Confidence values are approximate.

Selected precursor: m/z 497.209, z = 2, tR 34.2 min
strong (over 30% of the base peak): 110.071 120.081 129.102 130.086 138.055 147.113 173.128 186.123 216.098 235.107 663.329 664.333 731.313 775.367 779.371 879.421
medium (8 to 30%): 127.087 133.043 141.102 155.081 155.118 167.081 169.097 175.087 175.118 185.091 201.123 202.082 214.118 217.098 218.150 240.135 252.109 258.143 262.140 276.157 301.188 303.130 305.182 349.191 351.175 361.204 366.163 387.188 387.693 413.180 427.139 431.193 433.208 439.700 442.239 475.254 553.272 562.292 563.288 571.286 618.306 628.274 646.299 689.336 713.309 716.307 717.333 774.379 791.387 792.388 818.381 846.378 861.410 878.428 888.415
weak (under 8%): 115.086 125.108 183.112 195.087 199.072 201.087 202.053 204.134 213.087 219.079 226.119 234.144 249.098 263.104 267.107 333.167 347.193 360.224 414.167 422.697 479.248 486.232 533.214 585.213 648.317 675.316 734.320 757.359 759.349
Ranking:
* DFC(+57.02)EHGTK (confident)
Elemental formula: C41H60N12O15S
Calculated monoisotopic mass: 992.4022 Da
Share of listed intensity explained: 32%
From protein: E3 ubiquitin-protein ligase HECTD1 (Hectd1, Q69ZR2)
Residues: 1958-1965
Protein's organism: Mus musculus
Observed mass: 992.403 Da
Order taken from the database: G6-T7
Fragment annotation: 110.071 -> imm. H; 120.081 -> imm. F; 129.102 -> y1-H2O; 130.086 -> y1-NH3; 133.043 -> imm. C(cam); 147.113 -> y1; 235.107 -> a2; 263.104 -> b2; 305.182 -> y3; 366.163 -> y6++; 427.139 -> internal-C(+57.02)EH; 439.700 -> y7++; 442.239 -> y4; 553.272 -> y5-H2O; 571.286 -> y5; 713.309 -> y6-H2O; 731.313 -> y6
Probable co-eluting peptide: LSQTSNVDK, charge 2, m/z 496.26; its peaks: 201.123 -> b2; 262.140 -> y2; 475.254 -> y4; 663.329 -> y6; 791.387 -> y7; 878.428 -> y8

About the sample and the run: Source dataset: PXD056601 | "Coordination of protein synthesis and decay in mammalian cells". organism=Mus musculus. Enzyme: trypsin. Instrument: Orbitrap Exploris 480 (fragmentation by HCD).